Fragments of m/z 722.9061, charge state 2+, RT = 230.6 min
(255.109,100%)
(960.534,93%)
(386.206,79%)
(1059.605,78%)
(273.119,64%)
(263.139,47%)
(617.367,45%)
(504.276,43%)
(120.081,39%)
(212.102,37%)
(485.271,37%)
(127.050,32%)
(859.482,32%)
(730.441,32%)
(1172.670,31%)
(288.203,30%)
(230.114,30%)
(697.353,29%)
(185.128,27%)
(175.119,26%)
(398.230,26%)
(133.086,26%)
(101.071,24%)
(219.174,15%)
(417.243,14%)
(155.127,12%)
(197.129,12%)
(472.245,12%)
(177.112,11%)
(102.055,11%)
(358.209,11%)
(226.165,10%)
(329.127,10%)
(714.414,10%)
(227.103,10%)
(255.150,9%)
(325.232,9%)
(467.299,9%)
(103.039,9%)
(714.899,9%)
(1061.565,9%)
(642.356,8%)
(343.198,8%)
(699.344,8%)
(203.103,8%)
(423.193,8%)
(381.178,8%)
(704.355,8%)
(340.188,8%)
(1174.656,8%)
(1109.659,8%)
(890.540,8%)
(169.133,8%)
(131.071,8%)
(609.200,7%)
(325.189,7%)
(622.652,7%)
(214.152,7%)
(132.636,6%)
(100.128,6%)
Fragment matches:
  175.119 y1
  288.203 y2
  417.243 y3
  504.276 y4
  617.367 y5
  730.441 y6
  859.482 y7
  960.534 y8
  1059.605 y9
  273.119 b2
  386.206 b3
  485.271 b4
  642.356 y11-NH3++
  255.109 b2-H2O
  697.353 b6-H2O
  358.209 a3
  101.071 Q immonium
  102.055 E immonium
Suggested sequence: [+43.0058]-TQIVTEIISEIR, high
Formula: C62H109N17O22
Calculated monoisotopic mass: 1443.7933 Da
Precursor mass error: +3.0 ppm
Share of listed intensity explained: 56%
Cleavages seen: 10 of 11
Neutral mass: 1443.798 Da
Order taken from the database: T1-Q2

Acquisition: Source species: Homo sapiens. The digest was prepared with trypsin. Fragmentation | HCD.